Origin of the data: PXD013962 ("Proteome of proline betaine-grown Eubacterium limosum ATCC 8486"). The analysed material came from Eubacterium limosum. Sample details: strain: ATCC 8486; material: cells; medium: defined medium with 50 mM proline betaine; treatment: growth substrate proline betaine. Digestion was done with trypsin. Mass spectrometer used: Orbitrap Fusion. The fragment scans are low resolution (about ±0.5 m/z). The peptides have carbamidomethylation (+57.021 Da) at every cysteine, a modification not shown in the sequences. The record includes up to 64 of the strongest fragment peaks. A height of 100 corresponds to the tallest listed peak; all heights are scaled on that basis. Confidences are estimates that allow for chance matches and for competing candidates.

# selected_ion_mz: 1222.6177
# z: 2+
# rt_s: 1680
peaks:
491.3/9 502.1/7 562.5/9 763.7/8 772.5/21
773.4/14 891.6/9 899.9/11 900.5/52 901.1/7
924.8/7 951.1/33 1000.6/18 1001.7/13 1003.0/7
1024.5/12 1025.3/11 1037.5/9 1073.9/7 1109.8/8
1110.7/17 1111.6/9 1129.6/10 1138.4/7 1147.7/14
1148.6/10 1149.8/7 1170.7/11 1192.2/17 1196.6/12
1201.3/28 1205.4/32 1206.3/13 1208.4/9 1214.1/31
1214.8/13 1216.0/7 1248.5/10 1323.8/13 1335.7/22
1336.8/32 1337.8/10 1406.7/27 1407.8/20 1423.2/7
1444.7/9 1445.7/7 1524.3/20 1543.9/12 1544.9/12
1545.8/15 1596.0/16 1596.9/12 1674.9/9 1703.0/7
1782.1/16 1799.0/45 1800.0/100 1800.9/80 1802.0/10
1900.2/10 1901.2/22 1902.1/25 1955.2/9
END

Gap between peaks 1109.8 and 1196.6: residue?
Spacing 86.8 -> serine (S), residue mass 87.0.

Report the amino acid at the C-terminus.
Arginine (R)

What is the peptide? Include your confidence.
VAQVFTPGTHASTFGGNPLASAASR
Assignment confidence: 0.99

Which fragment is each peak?
1799.0 y19; 1214.1 prec-18^2; 1406.7 y15; 1335.7 y14; 772.5 y8 or a8; 1407.8 y15 iso1; 1000.6 y11; 1147.7 y12; 1001.7 y11 iso1; 1196.6 b12; 1544.9 y16 iso1; 1543.9 y16; 1129.6 y12-18; 1148.6 y12 iso1; 491.3 y5; 562.5 y6; 1444.7 b14; 1109.8 b11; 763.7 y16-18^2; 1445.7 b14 iso1; 1073.9 y22^2

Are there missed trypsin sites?
The peptide contains none.

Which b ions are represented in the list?
b11, b12 and b14.